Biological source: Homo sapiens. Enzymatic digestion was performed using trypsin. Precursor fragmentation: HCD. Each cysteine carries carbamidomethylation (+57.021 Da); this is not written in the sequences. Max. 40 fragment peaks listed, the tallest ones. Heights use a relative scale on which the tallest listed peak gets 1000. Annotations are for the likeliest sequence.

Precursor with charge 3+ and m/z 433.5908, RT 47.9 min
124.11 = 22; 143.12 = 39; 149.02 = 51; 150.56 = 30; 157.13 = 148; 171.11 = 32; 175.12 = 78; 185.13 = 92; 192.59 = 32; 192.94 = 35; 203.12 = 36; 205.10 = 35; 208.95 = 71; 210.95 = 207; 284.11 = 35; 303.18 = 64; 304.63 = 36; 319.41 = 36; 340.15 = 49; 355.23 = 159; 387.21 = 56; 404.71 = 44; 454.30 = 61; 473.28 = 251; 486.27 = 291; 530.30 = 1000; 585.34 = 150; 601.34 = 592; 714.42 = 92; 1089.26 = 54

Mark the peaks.
175.12 is y1, 303.18 is y2, 473.28 is y4, 530.30 is y5, 601.34 is y6, 714.42 is y7, 185.13 is b2, 355.23 is b4, 486.27 is b5, 585.34 is b6, 157.13 is a2, 143.12 is AV-CO internal, 171.11 is AV internal

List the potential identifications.
LAVAMVLAGGIQR
Confidence: very high, 99%

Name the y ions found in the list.
y1, y2, y4, y5, y6 and y7.